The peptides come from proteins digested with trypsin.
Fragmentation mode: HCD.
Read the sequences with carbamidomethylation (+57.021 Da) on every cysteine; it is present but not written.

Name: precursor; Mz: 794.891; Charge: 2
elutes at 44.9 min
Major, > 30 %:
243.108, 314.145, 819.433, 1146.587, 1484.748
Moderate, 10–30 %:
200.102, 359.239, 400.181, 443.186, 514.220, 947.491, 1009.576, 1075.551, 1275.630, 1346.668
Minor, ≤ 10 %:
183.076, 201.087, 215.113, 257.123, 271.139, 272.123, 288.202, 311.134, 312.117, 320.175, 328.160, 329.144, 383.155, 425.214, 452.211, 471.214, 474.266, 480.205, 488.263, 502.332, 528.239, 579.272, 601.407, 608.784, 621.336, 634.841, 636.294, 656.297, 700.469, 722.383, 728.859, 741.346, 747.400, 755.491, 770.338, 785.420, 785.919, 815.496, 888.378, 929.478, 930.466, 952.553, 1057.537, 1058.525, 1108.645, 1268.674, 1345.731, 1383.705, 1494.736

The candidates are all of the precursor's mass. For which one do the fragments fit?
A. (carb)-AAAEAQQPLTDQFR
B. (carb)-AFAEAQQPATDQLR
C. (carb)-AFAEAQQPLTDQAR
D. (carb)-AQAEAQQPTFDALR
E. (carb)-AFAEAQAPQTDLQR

Answer: D
Ion types: b and y; matched: 1 for A, 1 for B, 0 for C, 16 for D and 0 for E.

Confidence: very high, 99%
Ion assignments: 288.202 [y2], 359.239 [y3], 474.266 [y4], 621.336 [y5], 722.383 [y6], 819.433 [y7], 947.491 [y8], 1075.551 [y9], 1146.587 [y10], 1275.630 [y11], 1346.668 [y12], 243.108 [b2], 314.145 [b3], 443.186 [b4], 514.220 [b5], 770.338 [b7], 929.478 [y8-H2O], 930.466 [y8-NH3], 1057.537 [y9-H2O], 1058.525 [y9-NH3], 728.859 [y13-H2O++], 215.113 [a2], 183.076 [internal AE-H2O], 200.102 [internal QA], 201.087 [internal AE], 257.123 [internal QQ], 272.123 [internal AEA], 311.134 [internal QAE-H2O], 328.160 [internal AQQ], 329.144 [internal QAE], 400.181 [internal QAEA], 425.214 [internal AQQP]